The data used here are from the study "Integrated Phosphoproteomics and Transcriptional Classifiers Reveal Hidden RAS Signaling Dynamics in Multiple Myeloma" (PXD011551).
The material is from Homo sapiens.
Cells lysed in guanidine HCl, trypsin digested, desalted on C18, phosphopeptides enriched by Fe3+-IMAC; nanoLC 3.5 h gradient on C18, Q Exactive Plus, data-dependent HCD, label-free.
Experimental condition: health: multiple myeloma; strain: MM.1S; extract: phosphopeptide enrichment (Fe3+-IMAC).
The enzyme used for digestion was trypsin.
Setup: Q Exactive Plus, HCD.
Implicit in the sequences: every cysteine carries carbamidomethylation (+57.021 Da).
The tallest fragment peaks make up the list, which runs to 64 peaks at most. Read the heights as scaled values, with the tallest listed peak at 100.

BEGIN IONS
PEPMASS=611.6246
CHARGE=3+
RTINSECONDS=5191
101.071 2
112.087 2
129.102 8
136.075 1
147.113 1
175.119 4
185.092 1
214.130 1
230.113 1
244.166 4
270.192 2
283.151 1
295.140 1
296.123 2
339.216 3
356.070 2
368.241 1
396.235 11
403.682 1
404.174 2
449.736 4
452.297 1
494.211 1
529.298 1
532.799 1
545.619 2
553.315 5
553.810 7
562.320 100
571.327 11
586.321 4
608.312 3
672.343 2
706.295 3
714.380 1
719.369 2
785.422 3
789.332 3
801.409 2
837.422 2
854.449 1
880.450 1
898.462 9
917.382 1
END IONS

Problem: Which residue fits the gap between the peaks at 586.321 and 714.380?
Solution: The step is 128.059; glutamine (Q) has residue mass 128.059 and matches it.

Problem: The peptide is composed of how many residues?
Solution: 17 amino acid residues.

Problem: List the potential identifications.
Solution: RGS(+79.97)LPDTQPSQGPSTPK
Certainty: 99%

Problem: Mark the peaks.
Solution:
y(1) +K 147.113
y(2) +P 244.166
y(5) +PST 529.298
y(6) +G 586.321
y(7) +Q 714.380
y(8) +S 801.409
y(9) +P 898.462
y(9)++ 449.736
b(2) +RG 214.130
b(4) +S(+79.97)L 494.211
b(6) +PD 706.295
b(7)++ +T 404.174
y(1)-H2O 129.102
y(9)-H2O 880.450
b(3)-H3PO4 283.151
b(4)-H3PO4 396.235
b(6)-H3PO4 608.312
b(7)-H2O 789.332
b(8)-H3PO4 837.422
b(8)-H2O 917.382
imm(Q) 101.071
imm(R-NH3) 112.087

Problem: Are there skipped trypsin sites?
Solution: 1 left uncut: after R1.

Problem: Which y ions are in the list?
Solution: y1, y2, y5, y6, y7, y8 and y9.